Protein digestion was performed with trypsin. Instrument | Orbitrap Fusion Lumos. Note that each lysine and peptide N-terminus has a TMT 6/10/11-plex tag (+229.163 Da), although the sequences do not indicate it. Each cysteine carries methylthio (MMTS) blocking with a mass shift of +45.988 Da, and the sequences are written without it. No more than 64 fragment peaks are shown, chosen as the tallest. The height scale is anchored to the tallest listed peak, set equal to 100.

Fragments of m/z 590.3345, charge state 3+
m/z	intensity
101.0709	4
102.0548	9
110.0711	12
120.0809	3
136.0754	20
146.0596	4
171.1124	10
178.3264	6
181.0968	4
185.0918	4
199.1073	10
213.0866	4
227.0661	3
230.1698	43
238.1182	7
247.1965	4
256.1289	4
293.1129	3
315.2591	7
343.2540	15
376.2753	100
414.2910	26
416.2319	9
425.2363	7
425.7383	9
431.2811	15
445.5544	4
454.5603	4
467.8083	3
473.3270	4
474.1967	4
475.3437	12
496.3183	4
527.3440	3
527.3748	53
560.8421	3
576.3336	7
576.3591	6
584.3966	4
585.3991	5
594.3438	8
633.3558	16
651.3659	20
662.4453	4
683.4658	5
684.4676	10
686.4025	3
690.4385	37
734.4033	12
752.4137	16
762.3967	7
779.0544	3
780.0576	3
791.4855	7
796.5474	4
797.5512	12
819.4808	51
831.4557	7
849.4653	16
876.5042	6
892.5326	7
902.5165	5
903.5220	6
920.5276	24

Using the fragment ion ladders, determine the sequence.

Precursor: m/z 590.3345; charge: 3+; neutral mass: 1767.982 Da.

From the C-terminus, the y series, with water plus one proton (19.018) as its origin:
y1 376.2753: +357.2575 = K(+229.16)
y? 594.3438: +218.0685 = a gap that may be A + M(+15.99), or M + S (this step gives no order)
y? 651.3659: +57.0221 = G
y? 752.4137: +101.0478 = T
y? 849.4653: +97.0516 = P
Step from the last y ion to MH+: 919.52 = a gap (residues unknown)

b ladder (N-terminus first), start = proton (1.007):
b1 343.2540: +342.2467 = L/I with the terminal +229.16
b2 414.2910: +71.0370 = A
b3 527.3748: +113.0838 = L/I
b4 690.4385: +163.0637 = Y
b5 819.4808: +129.0423 = E
b6 920.5276: +101.0468 = T

The steps fix LALYETPTG[218.0685]K, where a mass stands for residues that they leave open. Each L may be isoleucine.

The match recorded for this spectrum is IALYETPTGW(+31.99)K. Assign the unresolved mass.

218.0685 Da is W(+31.99), whose residues add up to 218.069.
Calculated mass 1767.981 Da; observed 1767.982 Da.

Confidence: 90%
Annotation:
- imm(E), 102.0548
- imm(Y), 136.0754
- internal TP-CO, 171.1124
- internal TP-H2O, 181.0968
- internal TP, 199.1073
- tag ion, 230.1698
- internal PTG-H2O, 238.1182
- internal PTG, 256.1289
- internal YE, 293.1129
- a1, 315.2591
- b1, 343.2540
- y1, 376.2753
- b2, 414.2910
- y5-H2O++, 416.2319
- y5++, 425.2363
- internal PTGW(+31.99), 474.1967
- b3, 527.3748
- y2-H2O, 576.3336
- y2, 594.3438
- y3-H2O, 633.3558
- y3, 651.3659
- a4, 662.4453
- b4, 690.4385
- y4-H2O, 734.4033
- y4, 752.4137
- a5, 791.4855
- b5, 819.4808
- y5-H2O, 831.4557
- y5, 849.4653
- a6, 892.5326
- b6-H2O, 902.5165
- b6, 920.5276